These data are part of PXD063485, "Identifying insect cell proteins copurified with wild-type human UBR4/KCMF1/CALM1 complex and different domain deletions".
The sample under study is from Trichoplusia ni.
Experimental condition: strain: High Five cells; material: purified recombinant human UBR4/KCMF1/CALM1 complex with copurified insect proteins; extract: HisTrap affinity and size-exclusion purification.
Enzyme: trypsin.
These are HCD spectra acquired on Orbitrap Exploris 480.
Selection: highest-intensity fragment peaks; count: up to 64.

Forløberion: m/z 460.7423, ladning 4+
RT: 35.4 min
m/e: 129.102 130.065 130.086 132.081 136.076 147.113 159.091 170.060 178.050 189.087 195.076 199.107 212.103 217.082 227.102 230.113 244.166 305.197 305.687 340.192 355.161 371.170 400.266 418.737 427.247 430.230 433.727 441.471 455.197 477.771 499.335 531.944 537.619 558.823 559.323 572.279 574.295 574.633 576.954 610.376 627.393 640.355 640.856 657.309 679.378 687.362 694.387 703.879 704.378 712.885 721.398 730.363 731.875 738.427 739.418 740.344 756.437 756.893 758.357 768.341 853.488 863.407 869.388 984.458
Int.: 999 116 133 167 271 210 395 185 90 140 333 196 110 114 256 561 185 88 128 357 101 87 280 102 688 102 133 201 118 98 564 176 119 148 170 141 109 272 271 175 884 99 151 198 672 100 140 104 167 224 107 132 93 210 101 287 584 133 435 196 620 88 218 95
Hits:
1) TQWQRGETPEQVRPK (confidence 99%)
Modified residues: none; Calculated mass: 1838.9387 Da; Precursor error: +0.7 ppm; Share of listed intensity explained: 56%; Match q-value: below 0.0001; Organism: Trichoplusia ni; Observed mass: 1838.940 Da; Order taken from the database: T1-Q2, Q4-E7
Annotated peaks: {"129.102": "y1-H2O", "130.086": "y1-NH3", "147.113": "y1", "159.091": "imm(W)", "199.107": "TP internal", "212.103": "b2-H2O", "227.102": "PE internal", "230.113": "b2", "244.166": "y2", "305.687": "y5-NH3++", "355.161": "PEQ internal", "400.266": "y3", "418.737": "y7-NH3++", "427.247": "y7++", "477.771": "y8++", "499.335": "y4", "537.619": "y13+++", "627.393": "y5", "703.879": "y12-H2O++", "704.378": "y12-H2O++ isotope", "712.885": "y12++", "738.427": "y6-H2O", "740.344": "b6-NH3", "756.437": "y6", "853.488": "y7", "869.388": "b7-NH3"}